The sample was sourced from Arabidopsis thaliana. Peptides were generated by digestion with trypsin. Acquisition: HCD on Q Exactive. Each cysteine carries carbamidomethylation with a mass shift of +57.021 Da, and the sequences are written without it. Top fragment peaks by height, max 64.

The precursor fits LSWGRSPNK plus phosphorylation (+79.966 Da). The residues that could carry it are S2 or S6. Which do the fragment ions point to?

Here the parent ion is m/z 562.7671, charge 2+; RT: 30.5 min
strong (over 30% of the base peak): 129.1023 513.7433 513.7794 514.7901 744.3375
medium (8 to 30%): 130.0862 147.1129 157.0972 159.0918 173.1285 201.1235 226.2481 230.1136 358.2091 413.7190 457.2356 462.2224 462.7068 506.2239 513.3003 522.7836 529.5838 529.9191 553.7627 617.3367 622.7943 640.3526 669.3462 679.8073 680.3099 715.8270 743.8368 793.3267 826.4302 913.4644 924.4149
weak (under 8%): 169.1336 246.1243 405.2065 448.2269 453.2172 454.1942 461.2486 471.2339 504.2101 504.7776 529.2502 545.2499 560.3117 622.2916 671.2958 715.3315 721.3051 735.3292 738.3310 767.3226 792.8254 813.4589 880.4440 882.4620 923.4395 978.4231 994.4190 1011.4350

The assignment to S6 agrees with b2 at 201.1235, y7++ at 462.7068 and y7 at 924.4149, while the assignment to S2 does not. Site: S6. Peptide: LSWGRS[+79.9663]PNK.

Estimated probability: 0.99
Assigned peaks: 129.1023 y1-H2O; 130.0862 y1-NH3; 147.1129 y1; 159.0918 Imm-W; 173.1285 a2; 201.1235 b2; 358.2091 y3; 413.7190 y7-H3PO4++; 454.1942 y7-NH3++; 457.2356 y8-H3PO4++; 462.7068 y7++; 506.2239 y8++; 513.7794 precursor-H3PO4++; 553.7627 precursor-H2O++; 640.3526 y6-H3PO4; 669.3462 b6-H3PO4; 721.3051 y6-NH3; 738.3310 y6; 767.3226 b6; 826.4302 y7-H3PO4; 880.4440 b8-H3PO4; 913.4644 y8-H3PO4; 924.4149 y7; 978.4231 b8; 994.4190 y8-NH3; 1011.4350 y8